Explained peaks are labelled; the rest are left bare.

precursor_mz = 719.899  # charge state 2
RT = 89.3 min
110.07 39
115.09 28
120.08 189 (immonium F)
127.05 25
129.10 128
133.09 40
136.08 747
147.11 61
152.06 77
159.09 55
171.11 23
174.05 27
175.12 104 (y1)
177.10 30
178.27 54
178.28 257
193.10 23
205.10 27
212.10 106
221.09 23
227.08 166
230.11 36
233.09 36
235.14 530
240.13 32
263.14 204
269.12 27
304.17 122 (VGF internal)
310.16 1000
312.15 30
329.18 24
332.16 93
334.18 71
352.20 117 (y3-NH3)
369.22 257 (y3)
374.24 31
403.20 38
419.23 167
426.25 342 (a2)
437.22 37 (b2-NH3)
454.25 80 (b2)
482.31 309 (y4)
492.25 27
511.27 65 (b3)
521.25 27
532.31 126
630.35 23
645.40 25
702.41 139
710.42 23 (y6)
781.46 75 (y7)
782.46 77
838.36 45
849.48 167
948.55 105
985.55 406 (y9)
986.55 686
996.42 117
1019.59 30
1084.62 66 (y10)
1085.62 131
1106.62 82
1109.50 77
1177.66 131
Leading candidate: K[Biotin]VGFALDLPPR, 90%
Mods: biotinylation on K1
Elemental formula: C67H107N17O16S
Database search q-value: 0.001
From protein: WW domain-binding protein 11 (Wbp11, Q923D5)
Species: Mus musculus
Order not fixed by the main ion series: L6-D7

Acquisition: Biological source: Mus musculus. The protease used was trypsin. Instrument: LTQ Orbitrap (fragmentation by HCD).